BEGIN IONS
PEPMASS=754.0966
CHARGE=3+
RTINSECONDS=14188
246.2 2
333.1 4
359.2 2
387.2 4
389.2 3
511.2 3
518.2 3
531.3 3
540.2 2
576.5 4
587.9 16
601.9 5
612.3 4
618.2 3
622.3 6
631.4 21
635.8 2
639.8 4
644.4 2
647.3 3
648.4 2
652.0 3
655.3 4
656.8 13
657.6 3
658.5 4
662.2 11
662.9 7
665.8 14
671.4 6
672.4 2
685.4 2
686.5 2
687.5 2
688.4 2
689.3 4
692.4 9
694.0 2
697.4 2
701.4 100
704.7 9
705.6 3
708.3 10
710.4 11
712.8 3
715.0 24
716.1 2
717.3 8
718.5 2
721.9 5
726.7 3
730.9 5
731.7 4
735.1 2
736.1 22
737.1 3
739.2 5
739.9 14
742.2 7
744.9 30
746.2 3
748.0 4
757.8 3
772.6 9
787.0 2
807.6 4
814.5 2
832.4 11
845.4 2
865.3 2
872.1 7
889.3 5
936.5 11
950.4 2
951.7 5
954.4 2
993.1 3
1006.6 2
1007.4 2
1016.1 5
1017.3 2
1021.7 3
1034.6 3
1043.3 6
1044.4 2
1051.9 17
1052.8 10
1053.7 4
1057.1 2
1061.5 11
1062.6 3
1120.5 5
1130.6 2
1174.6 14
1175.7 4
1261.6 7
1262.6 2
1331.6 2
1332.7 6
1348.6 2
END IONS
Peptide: [+229.1629]-EATADDLIK[+229.1629]VVEELTR (99%)
Elemental formula: C93[13C]8H172N22[15N]2O33 | Mass error: -2.1 ppm | Matched intensity: 18% | Bonds covered: 11 of 15 | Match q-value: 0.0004 | From protein: DNA damage-binding protein 1 (Ddb1, Q9ESW0) | Position in protein: 1123-1138 | Observed mass: 2259.268 Da
Assignments: 359.2: b1, 389.2: y3, 518.2: y4, 531.3: b3, 601.9: y8++, 647.3: y5, 658.5: y9++, 708.3: b9++, 715.0: y10++, 717.3: b5, 772.6: y11++, 807.6: b11++, 832.4: b6, 845.4: y7, 872.1: b12++, 936.5: b13++, 951.7: y15++, 993.1: b14++

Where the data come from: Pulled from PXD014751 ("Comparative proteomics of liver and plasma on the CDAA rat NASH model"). Source species: Rattus norvegicus. Sample details: strain: Han Wistar (RjHan:WI); time: 12 weeks on diet; diet: CDAA and CSAA animals mixed in one TMT plex. The sample was digested using trypsin. Acquisition: CID on Orbitrap Fusion Lumos. MS2 resolution: low (0.5 m/z tolerance).